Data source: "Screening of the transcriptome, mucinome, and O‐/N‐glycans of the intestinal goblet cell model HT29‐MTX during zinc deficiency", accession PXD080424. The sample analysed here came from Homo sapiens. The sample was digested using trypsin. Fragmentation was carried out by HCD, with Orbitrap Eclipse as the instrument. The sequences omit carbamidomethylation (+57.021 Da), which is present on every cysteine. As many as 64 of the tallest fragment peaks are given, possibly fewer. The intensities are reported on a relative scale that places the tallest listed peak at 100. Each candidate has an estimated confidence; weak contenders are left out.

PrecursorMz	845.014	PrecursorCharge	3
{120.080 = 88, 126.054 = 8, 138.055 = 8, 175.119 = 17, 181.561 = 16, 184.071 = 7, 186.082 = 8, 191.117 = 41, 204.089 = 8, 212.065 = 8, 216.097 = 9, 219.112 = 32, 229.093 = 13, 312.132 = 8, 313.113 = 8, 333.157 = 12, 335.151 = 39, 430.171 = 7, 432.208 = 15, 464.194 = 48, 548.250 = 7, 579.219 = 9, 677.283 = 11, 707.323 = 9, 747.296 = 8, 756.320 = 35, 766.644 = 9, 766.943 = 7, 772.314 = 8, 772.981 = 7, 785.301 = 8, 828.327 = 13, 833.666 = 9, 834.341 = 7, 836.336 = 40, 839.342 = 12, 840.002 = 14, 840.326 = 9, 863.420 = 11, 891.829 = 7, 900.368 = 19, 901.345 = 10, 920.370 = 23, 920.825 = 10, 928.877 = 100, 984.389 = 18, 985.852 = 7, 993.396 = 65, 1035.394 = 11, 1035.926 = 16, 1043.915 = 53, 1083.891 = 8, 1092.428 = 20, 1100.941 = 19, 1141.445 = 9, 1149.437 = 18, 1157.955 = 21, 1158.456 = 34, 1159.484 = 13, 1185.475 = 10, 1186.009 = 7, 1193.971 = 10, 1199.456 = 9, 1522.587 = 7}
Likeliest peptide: FANNTEGQCGTCTNDRKDECR
Match confidence: firm
PTMs: only the fixed ones | Calculated monoisotopic mass: 2532.0176 Da | Share of listed intensity explained: 75% | Species: Homo sapiens
Identified fragments: 928.88 [y15++]; 120.08 [imm. F]; 993.40 [y16++]; 1043.92 [y17++]; 464.19 [y3+]; 191.12 [a2+]; 836.34 [y13++]; 335.15 [y2+]; 756.32 [y12++]; 1158.46 [y19++ iso1]; 219.11 [b2+]; 920.37 [y15-NH3++]; 1157.96 [y19++]; 1092.43 [y18-NH3++]; 900.37 [y14++]; 1100.94 [y18++]; 984.39 [y16-H2O++]; 1149.44 [y19-NH3++]; 175.12 [y1+]; 432.21 [y6++]; 229.09 [internal NN]; 839.34 [prec-NH3+++]; 333.16 [b3+]; 1035.39 [y17-NH3++]; 677.28 [b6+]; 863.42 [y6+]; 707.32 [y5+]; 579.22 [y4+]; 216.10 [internal NT]; 772.31 [y19+++]; 548.25 [b5+]; 430.17 [b4-NH3+]